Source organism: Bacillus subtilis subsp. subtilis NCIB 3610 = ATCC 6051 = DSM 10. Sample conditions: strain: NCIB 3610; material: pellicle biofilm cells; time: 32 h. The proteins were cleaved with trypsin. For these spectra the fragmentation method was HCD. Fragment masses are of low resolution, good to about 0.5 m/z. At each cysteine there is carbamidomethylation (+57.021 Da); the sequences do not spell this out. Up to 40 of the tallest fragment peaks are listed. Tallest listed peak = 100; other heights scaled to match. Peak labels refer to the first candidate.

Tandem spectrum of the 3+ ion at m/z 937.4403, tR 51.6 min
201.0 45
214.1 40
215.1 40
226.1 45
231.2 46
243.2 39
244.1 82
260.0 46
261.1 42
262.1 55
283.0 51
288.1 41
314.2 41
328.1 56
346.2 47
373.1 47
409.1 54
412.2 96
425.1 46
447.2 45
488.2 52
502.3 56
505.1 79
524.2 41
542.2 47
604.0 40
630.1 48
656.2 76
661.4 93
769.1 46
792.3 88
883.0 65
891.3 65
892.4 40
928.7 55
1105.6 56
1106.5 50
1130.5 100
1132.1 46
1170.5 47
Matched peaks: y(2) at 260.0; y(11) at 1130.5; b(3) at 346.2; y(12)^2 or y(6) at 630.1
Potential peptides: {"ESEFQNVMYNFYKPSSNDLAGEIK": "60%"}